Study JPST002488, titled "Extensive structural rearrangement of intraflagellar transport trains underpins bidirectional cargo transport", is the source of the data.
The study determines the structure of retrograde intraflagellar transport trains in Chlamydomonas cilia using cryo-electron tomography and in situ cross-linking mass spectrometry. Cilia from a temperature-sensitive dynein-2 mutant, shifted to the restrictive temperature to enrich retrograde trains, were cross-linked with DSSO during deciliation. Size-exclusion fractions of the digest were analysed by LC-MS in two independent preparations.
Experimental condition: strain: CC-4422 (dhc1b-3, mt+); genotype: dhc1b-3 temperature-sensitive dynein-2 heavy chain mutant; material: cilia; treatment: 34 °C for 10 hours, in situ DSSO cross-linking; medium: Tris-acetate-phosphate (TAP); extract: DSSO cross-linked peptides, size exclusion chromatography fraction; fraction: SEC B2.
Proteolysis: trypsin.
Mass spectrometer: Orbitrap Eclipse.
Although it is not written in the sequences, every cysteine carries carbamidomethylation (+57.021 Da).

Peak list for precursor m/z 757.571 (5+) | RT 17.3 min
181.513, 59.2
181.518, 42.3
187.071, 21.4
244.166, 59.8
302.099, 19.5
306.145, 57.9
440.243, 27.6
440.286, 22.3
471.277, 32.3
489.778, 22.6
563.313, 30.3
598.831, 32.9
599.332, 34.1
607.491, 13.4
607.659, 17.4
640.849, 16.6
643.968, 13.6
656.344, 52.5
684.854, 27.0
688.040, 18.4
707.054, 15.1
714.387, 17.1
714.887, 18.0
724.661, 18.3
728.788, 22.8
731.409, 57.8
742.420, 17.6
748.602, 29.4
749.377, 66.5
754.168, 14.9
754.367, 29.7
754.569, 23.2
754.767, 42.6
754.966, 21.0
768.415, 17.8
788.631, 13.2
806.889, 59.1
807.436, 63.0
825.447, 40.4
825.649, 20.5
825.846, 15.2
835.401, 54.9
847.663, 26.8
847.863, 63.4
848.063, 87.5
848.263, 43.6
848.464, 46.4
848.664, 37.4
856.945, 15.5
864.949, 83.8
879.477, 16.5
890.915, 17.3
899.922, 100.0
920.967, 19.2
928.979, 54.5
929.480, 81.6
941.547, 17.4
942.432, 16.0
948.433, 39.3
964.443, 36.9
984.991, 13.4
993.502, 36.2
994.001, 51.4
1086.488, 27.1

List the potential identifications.
RLTGAVGSHVFADGEDGEEQDVSSRENPLYQPVPK
Certainty: 99%
Lower-ranked matches: none in contention

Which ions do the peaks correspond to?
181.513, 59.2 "unassigned"
181.518, 42.3 "unassigned"
187.071, 21.4 "internal AD"
244.166, 59.8 "y2"
302.099, 19.5 "internal DGE"
306.145, 57.9 "unassigned"
440.243, 27.6 "b9(2+)"
440.286, 22.3 "y4"
471.277, 32.3 "y8(2+)"
489.778, 22.6 "b10(2+)"
563.313, 30.3 "b11(2+)"
598.831, 32.9 "b12(2+)"
599.332, 34.1 "b12(2+) 13C"
607.491, 13.4 "unassigned"
607.659, 17.4 "unassigned"
640.849, 16.6 "unassigned"
643.968, 13.6 "unassigned"
656.344, 52.5 "b13(2+)"
684.854, 27.0 "b14(2+)"
688.040, 18.4 "unassigned"
707.054, 15.1 "unassigned"
714.387, 17.1 "y12(2+)"
714.887, 18.0 "y12(2+) 13C"
724.661, 18.3 "unassigned"
728.788, 22.8 "unassigned"
731.409, 57.8 "y6"
742.420, 17.6 "b8"
748.602, 29.4 "unassigned"
749.377, 66.5 "b15(2+)"
754.168, 14.9 "p-NH3(5+)"
754.367, 29.7 "p-NH3(5+) 13C"
754.569, 23.2 "p-NH3(5+) 13C2"
754.767, 42.6 "p-NH3(5+) 13C3"
754.966, 21.0 "unassigned"
768.415, 17.8 "unassigned"
788.631, 13.2 "unassigned"
806.889, 59.1 "b16(2+)"
807.436, 63.0 "y14(2+)"
825.447, 40.4 "unassigned"
825.649, 20.5 "unassigned"
825.846, 15.2 "unassigned"
835.401, 54.9 "b17(2+)"
847.663, 26.8 "unassigned"
847.863, 63.4 "unassigned"
848.063, 87.5 "unassigned"
848.263, 43.6 "unassigned"
848.464, 46.4 "unassigned"
848.664, 37.4 "unassigned"
856.945, 15.5 "unassigned"
864.949, 83.8 "y15(2+)"
879.477, 16.5 "b9"
890.915, 17.3 "b18-H2O(2+)"
899.922, 100.0 "b18(2+)"
920.967, 19.2 "unassigned"
928.979, 54.5 "y16(2+)"
929.480, 81.6 "y16(2+) 13C"
941.547, 17.4 "y8"
942.432, 16.0 "unassigned"
948.433, 39.3 "b27(3+)"
964.443, 36.9 "b19(2+)"
984.991, 13.4 "y17-NH3(2+)"
993.502, 36.2 "y17(2+)"
994.001, 51.4 "y17(2+) 13C"
1086.488, 27.1 "unassigned"

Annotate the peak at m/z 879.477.
The m/z 879.477 peak is b9, meaning the first 9 residues (RLTGAVGSH), charge 1+.

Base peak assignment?
The identity of the m/z 899.922 peak is b18(2+): the first 18 residues (RLTGAVGSHVFADGEDGE), charge 2+.

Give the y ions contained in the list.
y2, y4, y6, y8, y12, y14, y15, y16 and y17.

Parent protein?
Uncharacterized protein (CHLRE_09g389150v5, A0A2K3DDM6), residues 495 to 529.